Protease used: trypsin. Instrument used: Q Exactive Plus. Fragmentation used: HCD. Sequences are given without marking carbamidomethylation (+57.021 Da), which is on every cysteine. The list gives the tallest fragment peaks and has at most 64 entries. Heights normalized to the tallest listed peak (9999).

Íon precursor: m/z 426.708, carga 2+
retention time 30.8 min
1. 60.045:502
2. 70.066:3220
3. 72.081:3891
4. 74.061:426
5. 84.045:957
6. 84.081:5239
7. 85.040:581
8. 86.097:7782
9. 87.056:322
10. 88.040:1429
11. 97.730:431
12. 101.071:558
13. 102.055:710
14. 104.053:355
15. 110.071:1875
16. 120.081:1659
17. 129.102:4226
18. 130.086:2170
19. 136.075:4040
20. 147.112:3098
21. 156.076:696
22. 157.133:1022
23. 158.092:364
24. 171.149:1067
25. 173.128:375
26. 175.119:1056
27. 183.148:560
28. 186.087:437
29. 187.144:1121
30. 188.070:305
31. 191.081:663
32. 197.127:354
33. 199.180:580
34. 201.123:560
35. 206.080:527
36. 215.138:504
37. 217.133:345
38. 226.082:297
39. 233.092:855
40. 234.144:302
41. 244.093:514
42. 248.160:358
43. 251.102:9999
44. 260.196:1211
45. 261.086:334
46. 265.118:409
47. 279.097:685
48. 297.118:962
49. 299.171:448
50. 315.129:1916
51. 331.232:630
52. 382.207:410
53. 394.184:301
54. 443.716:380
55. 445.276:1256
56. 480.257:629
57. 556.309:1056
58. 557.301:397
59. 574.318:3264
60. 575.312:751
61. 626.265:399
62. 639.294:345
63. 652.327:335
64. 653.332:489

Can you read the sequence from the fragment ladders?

Since the precursor at m/z 426.708 has charge 2+, its neutral mass is 851.401 Da.

y ladder as read from the C-terminus, with water plus a proton (19.018) as the base:
y1 147.112: +128.094 = K
y2 260.196: +113.084 = L/I
y3 331.232: +71.036 = A
y4 445.276: +114.044 = N
y5 574.318: +129.042 = E
From the final y ion to the whole peptide (MH+): 278.09 = a gap that fits D + Y, or F + M, or M + M(+15.99) (order open)

Partial sequence: [gap 278.09]ENALK. L is written for L/I.

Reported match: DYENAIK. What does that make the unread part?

278.09 Da is DY, whose residues add up to 278.090.
The whole peptide comes to 851.402 Da, against 851.401 measured.

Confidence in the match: 0.99
Explained peaks: 251.10 is a2+, 86.10 is imm. L/I, 84.08 is imm. K-NH3, 129.10 is y1-H2O+, 136.08 is imm. Y, 574.32 is y5+, 147.11 is y1+, 130.09 is y1-NH3+, 315.13 is internal ENA, 88.04 is a1+, 445.28 is y4+, 260.20 is y2+, 556.31 is y5-H2O+, 297.12 is internal ENA-H2O, 84.05 is imm. E-H2O, 102.06 is imm. E, 279.10 is b2+, 331.23 is y3+, 244.09 is internal EN, 299.17 is internal NAI, 186.09 is internal NA, 158.09 is internal NA-CO, 261.09 is b2-H2O+, 87.06 is imm. N, 226.08 is internal EN-H2O